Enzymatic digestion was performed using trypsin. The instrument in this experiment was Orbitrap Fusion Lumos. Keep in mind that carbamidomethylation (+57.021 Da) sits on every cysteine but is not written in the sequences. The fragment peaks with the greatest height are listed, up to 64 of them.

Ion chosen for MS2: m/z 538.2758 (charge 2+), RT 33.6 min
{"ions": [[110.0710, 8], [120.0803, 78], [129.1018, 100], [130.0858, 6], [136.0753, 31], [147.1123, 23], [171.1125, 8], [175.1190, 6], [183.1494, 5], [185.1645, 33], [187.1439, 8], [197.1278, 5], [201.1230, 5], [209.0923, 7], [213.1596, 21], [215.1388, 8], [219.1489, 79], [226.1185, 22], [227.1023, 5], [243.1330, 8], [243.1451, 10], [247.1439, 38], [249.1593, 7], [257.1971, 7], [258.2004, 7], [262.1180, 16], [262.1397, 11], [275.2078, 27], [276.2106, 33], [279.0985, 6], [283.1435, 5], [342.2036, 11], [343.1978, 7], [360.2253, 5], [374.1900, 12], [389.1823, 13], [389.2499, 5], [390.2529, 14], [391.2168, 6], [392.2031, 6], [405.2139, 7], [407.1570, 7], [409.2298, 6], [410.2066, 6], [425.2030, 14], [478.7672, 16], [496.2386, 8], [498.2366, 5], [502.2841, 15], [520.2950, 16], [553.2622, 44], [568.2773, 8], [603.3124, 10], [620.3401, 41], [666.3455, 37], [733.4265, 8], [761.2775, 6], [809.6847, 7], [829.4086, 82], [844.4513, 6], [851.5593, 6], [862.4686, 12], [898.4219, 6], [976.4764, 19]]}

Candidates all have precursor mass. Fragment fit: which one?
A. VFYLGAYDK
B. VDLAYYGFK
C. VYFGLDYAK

Candidate A, VFYLGAYDK. b and y ions that find a matching peak: 10 for A, 2 for B and 5 for C.

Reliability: 0.99
Marked peaks: 147.1123: y1, 262.1397: y2, 425.2030: y3, 496.2386: y4, 553.2622: y5, 666.3455: y6, 829.4086: y7, 976.4764: y8, 247.1439: b2, 410.2066: b3, 129.1018: y1-H2O, 130.0858: y1-NH3, 219.1489: a2, 171.1125: int. LG, 279.0985: int. YD, 405.2139: int. YLGA, 407.1570: int. GAYD, 120.0803: F immonium, 136.0753: Y immonium